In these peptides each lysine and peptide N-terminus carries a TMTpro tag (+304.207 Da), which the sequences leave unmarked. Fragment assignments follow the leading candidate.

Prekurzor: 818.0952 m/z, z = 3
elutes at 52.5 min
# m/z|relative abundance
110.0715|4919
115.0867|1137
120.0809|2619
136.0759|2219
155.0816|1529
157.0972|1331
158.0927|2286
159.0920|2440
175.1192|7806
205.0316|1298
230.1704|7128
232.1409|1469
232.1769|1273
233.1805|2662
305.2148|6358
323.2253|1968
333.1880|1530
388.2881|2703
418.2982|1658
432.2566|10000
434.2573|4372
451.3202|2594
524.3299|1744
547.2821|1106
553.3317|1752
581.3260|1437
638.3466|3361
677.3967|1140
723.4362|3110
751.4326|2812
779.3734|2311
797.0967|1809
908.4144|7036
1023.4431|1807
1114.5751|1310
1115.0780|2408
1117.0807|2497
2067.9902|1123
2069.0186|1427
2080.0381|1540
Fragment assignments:
175.12 y1 +R
232.14 y2 +G
333.19 y3 +T
432.26 y4 +V
547.28 y5 +D
779.37 y7 +MT
908.41 y8 +E
1023.44 y9 +D
434.26 b1 +E
581.33 b2 +F
638.35 b3 +G
751.43 b4 +I
158.09 y1-NH3
553.33 a2
723.44 a4
120.08 imm. F
305.21 tag ion
Call: EFGIM[+15.9949]VKDEMTDVTGR [very high]
Calculated monoisotopic mass: 2451.2635 Da; Cleavages seen: 12 of 15; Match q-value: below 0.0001; Protein: Protein argonaute-2 (AGO2, Q9UKV8); Position in protein: 396-411; Taxon: Homo sapiens; Precursor neutral mass: 2451.264 Da; Stretches of unproven order: M5-K7, M10-T11

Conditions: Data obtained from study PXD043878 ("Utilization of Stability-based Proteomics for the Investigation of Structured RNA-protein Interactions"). Organism(s): Homo sapiens. Sample conditions: strain: LNCaP; material: nuclear lysate. Peptides were produced with trypsin as the protease. Instrument: Orbitrap Exploris 480; fragmentation: HCD.